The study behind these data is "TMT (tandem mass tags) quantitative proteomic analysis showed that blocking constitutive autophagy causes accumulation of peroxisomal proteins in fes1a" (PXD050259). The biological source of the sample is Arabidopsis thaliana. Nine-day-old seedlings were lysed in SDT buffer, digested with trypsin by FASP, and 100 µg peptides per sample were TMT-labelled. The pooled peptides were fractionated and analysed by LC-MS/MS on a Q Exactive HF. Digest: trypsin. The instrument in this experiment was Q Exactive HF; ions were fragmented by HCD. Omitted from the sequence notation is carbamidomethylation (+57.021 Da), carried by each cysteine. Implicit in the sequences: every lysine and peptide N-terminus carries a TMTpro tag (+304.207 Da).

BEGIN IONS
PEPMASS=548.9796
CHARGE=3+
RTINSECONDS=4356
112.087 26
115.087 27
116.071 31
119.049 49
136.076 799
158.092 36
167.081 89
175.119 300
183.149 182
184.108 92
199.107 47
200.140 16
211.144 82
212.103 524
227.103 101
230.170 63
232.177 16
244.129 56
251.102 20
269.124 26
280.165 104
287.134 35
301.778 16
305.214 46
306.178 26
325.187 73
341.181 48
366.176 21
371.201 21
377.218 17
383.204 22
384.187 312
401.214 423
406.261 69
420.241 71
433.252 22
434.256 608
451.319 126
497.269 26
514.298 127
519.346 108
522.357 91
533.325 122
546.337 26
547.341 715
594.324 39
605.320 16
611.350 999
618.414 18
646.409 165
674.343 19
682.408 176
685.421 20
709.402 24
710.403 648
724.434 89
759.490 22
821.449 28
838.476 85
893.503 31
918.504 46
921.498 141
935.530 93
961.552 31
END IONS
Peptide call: ELYPNLPLPER (99%)
Modifications: only the fixed ones | Formula: C70[13C]7H122N16[15N]2O21 | Calculated monoisotopic mass: 1643.9207 Da | Precursor mass error: -2.3 ppm | Residues whose order the peaks leave open: P9-E10
Peak labels:
112.087	imm. R-NH3
136.076	imm. Y
158.092	y1-NH3
175.119	y1
183.149	internal LP-CO
184.108	internal PN-CO
199.107	internal PE-CO
211.144	internal LP
212.103	internal PN
227.103	internal PE
287.134	y2-NH3
305.214	intact tag
306.178	y5(2+)
325.187	internal PNL
383.204	y3-H2O
384.187	y3-NH3
401.214	y3
406.261	a1
434.256	b1
497.269	y4-NH3
514.298	y4
519.346	a2
547.341	b2
594.324	y5-NH3
611.350	y5
682.408	a3
710.403	b3
724.434	y6
821.449	y7-NH3
838.476	y7
893.503	a5
918.504	y8-NH3
921.498	b5
935.530	y8